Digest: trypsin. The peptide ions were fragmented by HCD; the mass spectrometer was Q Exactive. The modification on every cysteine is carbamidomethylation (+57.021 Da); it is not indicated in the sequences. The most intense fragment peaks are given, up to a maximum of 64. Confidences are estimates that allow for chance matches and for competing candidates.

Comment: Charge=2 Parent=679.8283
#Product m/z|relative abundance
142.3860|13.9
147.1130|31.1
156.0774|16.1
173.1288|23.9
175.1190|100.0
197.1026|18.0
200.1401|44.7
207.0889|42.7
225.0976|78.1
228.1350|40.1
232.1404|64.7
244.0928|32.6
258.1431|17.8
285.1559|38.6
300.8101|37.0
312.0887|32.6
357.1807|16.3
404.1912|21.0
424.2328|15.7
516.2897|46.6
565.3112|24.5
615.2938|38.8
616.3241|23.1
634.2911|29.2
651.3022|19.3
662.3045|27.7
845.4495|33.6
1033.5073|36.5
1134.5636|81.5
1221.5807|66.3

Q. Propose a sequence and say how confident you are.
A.
  HSTGMTLDNINR, 99%

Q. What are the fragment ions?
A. 175.1190 -> y1; 516.2897 -> y4; 845.4495 -> y7; 1033.5073 -> y9; 1134.5636 -> y10; 1221.5807 -> y11; 225.0976 -> b2; 207.0889 -> b2-H2O; 197.1026 -> a2; 200.1401 -> internal NI-CO; 228.1350 -> internal NI

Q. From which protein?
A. NADPH-dependent 3-demethoxyubiquinone 3-hydroxylase, mitochondrial (Coq7, Q63619), residues 35 to 46.

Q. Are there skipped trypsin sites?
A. Zero.

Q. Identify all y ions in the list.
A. y1, y4, y7, y9, y10 and y11.

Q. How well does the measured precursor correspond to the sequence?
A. The mass error is +0.9 ppm, as the calculated m/z is 679.8277.